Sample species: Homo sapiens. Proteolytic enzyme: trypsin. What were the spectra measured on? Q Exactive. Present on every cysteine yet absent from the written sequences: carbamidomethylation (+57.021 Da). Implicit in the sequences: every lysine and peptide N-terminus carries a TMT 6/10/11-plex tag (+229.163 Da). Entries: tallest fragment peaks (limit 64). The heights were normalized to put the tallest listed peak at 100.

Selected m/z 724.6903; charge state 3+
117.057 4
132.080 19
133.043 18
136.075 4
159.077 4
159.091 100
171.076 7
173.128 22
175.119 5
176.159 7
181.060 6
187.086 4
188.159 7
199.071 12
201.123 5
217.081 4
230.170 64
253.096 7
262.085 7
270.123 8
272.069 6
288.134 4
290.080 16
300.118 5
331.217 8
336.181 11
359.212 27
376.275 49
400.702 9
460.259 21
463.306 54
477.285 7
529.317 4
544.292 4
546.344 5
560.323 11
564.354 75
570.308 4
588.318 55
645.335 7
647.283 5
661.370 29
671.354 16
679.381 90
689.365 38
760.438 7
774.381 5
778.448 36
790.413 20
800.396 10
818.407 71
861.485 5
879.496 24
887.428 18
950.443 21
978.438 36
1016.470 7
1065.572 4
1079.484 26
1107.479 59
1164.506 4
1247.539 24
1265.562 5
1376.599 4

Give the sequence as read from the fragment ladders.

Converting the precursor at m/z 724.6903 (3+) to neutral mass gives 2171.049 Da.

y ladder from the C-terminus, baseline water + proton = 19.018:
y1 376.275: +357.257 = K(+229.16)
y2 463.306: +87.031 = S
y3 564.354: +101.048 = T
y4 679.381: +115.027 = D
y5 778.448: +99.067 = V
y6 879.496: +101.048 = T
y7 1065.572: +186.076 = W
MH+ minus the last y ion: 1106.48 = unidentified residues

b series, read from the N-terminus, beginning at a proton (1.007):
b1 359.212: +358.205 = E with the terminal +229.16
b2 460.259: +101.047 = T
b3 588.318: +128.059 = Q
b4 689.365: +101.047 = T
b5 818.407: +129.042 = E
b6 978.438: +160.031 = C(+57.02)
b7 1107.479: +129.041 = E

ETQTECEWTVDTSK matches; calculated mass 2171.046 Da.

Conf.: firm
Labelled peaks: imm C(cam) (133.043), imm W (159.091), int(TV-28) (173.128), int(DT-18) (199.071), int(TV) (201.123), int(DT) (217.081), tag ion (230.170), int(EC-28) (262.085), int(WT-18) (270.123), int(EC-18) (272.069), int(WT) (288.134), int(EC) (290.080), a1 (331.217), b1 (359.212), y1 (376.275), b2 (460.259), y2 (463.306), y3-18 (546.344), a3 (560.323), y3 (564.354), b3-18 (570.308), b3 (588.318), y4-18 (661.370), b4-18 (671.354), y4 (679.381), b4 (689.365), y5-18 (760.438), y5 (778.448), a5 (790.413), b5-18 (800.396), b5 (818.407), y6-18 (861.485), y6 (879.496), a6 (950.443), b6 (978.438), y7 (1065.572), a7 (1079.484), b7 (1107.479), b9-18 (1376.599)